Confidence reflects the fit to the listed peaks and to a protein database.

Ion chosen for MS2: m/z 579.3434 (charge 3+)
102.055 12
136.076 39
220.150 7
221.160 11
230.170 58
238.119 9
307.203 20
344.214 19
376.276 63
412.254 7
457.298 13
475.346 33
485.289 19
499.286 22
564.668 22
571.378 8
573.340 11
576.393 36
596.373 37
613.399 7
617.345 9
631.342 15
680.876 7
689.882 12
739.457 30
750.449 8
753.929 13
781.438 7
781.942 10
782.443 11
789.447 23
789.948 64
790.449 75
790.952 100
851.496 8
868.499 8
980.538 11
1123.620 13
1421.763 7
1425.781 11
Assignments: 376.276 y1 +K(+229.16), 475.346 y2 +V, 576.393 y3 +T, 739.457 y4 +Y, 868.499 y5 +E, 1123.620 y8 +PGT, 344.214 b1 +(+229.16)-N, 457.298 b2 +L, 613.399 b3 +R, 307.203 b3(2+), 499.286 b7(2+), 631.342 b9(2+) +YT, 680.876 b10(2+) +V, 596.373 b3-NH3, 750.449 b5-NH3, 851.496 b6-NH3, 980.538 b7-NH3, 573.340 parent-H2O(3+), 102.055 imm(E), 136.076 imm(Y), 230.170 whole tag
Best hit: (+229.16)-NLRPGTEYTVK(+229.16)
How sure: 99%
Chemical formula: C72[13C]8H132N18[15N]2O22
Calculated monoisotopic mass: 1735.0034 Da
Mass error: +2.9 ppm
Share of listed intensity explained: 53%
Bonds covered: 8 of 10
Source protein: Fibronectin (FN1, I3J5Q9)
Taxon: Oreochromis niloticus
Measured neutral mass: 1735.008 Da
Order not fixed by the main ion series: P4-T6

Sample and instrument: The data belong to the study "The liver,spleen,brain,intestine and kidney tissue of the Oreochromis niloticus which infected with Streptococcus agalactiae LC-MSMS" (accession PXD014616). Sample species: Oreochromis niloticus niloticus. Sample details: fraction: 5. Cleavage enzyme: trypsin. Which instrument and fragmentation? Q Exactive and HCD.